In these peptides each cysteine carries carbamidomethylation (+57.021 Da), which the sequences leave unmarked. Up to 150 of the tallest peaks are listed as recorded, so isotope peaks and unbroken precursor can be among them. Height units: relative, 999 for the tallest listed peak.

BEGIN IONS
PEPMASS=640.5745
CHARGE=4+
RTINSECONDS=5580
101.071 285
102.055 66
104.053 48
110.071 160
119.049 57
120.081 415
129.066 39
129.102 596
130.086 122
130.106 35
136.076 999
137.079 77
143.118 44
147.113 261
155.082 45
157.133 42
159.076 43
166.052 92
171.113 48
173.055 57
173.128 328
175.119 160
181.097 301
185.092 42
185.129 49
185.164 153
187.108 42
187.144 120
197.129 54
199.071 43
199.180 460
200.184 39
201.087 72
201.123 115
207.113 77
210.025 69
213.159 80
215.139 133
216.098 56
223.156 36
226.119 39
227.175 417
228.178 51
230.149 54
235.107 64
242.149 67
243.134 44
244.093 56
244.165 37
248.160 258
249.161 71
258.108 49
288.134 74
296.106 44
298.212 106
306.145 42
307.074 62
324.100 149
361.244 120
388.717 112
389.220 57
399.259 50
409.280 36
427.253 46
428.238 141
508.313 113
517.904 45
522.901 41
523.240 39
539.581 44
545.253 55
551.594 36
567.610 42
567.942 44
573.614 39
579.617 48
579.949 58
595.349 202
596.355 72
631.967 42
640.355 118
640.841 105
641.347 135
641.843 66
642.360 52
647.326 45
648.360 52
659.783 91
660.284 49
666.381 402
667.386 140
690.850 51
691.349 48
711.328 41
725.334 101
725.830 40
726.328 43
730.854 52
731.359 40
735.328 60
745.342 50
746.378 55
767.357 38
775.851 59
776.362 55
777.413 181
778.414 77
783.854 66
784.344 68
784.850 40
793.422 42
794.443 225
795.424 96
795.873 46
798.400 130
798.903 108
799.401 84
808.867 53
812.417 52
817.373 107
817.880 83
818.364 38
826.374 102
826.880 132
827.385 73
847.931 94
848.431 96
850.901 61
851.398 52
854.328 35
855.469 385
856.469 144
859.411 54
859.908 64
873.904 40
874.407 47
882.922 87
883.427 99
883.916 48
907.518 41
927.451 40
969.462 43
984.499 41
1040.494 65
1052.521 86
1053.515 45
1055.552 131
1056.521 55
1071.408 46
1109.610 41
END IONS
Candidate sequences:
* YCENKFNDKHITTLQASFLTK as its M+1 isotope - probable, 90%
Theoretical neutral mass: 2557.2635 Da | Source protein: Ras-related protein Rab-21 (RAB21, Q9UL25) | Residues: 39-59 | Species: Homo sapiens | Precursor neutral mass: 2558.269 Da (M+1 peak) | Residues whose order the peaks leave open: Y1-C2, E3-D8, K9-I11
Annotated peaks: 101.071 -> immonium Q | 102.055 -> immonium E | 110.071 -> immonium H | 120.081 -> immonium F | 129.102 -> y1-H2O | 130.086 -> y1-NH3 | 130.106 -> y1-H2O iso1 | 136.076 -> immonium Y | 137.079 -> immonium Y iso1 | 147.113 -> y1 | 230.149 -> y2-H2O | 248.160 -> y2 | 288.134 -> internal-ASF-H2O | 296.106 -> a2 | 306.145 -> internal-ASF | 324.100 -> b2 | 361.244 -> y3 | 388.717 -> y7-H2O++ | 389.220 -> y7-H2O++ iso1 | 508.313 -> y4 | 595.349 -> y5 | 596.355 -> y5 iso1 | 659.783 -> b10-H2O++ | 660.284 -> b10-H2O++ iso1 | 666.381 -> y6 | 667.386 -> y6 iso1 | 725.334 -> b11++ | 725.830 -> b11++ iso1 | 726.328 -> b11++ iso2 | 775.851 -> b12++ | 777.413 -> y7-NH3 | 778.414 -> y7-NH3 iso1 | 793.422 -> y14-NH3++ | 794.443 -> y7 | 817.373 -> b13-H2O++ | 817.880 -> b13-H2O++ iso1 | 826.374 -> b13++ | 826.880 -> b13++ iso1 | 827.385 -> b13++ iso2 | 873.904 -> b14-H2O++ | 874.407 -> b14-NH3++ | 882.922 -> b14++ | 883.427 -> b14++ iso1 | 907.518 -> y8 | 1071.408 -> b8 | 1109.610 -> y10

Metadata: Sample species: Homo sapiens. Experimental condition: strain: primary erythroid progenitor (CFU-E) cells; material: whole cell lysate; clinical group: healthy donor; treatment: unstimulated, growth factor deprived; method: label-free LC-MS/MS, Q Exactive. The digest was prepared with trypsin. Tandem mass spectra were obtained by HCD.